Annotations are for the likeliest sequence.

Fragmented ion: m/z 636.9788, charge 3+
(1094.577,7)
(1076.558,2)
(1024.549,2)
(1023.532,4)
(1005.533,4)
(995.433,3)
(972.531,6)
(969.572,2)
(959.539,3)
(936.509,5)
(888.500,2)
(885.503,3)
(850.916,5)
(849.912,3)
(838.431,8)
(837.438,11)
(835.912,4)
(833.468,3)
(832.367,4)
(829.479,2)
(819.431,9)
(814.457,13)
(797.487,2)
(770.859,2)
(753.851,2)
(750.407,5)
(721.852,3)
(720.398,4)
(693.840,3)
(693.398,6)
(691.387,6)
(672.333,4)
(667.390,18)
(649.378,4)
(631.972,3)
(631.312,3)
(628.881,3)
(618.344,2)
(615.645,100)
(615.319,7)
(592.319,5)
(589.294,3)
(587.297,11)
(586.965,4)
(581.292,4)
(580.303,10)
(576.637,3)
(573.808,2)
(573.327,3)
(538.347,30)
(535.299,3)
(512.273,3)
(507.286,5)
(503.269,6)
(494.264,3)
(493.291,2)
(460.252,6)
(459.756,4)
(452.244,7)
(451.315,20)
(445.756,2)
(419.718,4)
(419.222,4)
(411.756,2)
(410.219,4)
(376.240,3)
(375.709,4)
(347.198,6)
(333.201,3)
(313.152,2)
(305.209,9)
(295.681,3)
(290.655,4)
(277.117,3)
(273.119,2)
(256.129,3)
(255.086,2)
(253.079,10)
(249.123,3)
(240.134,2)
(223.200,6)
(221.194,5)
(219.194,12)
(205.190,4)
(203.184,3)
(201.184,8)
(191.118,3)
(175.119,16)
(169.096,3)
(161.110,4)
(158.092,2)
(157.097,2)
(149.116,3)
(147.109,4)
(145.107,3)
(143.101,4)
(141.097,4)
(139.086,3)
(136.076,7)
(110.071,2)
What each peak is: 175.12 = y1 +R; 460.25 = y4 +GIN(+0.98); 589.29 = y5 +E; 295.68 = b2++ +(+304.21)-ER; 507.29 = b5++ +FLY; 587.30 = b6++ +C(+57.02); 753.85 = b9++ +M(+15.99)EG; 158.09 = y1-NH3; 273.12 = y2-NH3; 672.33 = y6-CH4SO; 573.33 = b2-NH3; 720.40 = b3-NH3; 833.47 = b4-NH3; 615.65 = p-CH4SO+++; 631.31 = p-NH3+++; 136.08 = immonium Y; 305.21 = cleaved tag
Interpretation: (+304.21)-ERFLYC(+57.02)M(+15.99)EGIN(+0.98)R
Match probability: 80%
Could also be: none
Precursor neutral mass: 1907.915 Da

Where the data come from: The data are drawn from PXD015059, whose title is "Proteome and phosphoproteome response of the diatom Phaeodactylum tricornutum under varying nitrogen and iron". Sample: Phaeodactylum tricornutum. Experimental condition: material: cells. Proteolysis: trypsin. Tandem mass spectra were obtained on LTQ Orbitrap Velos.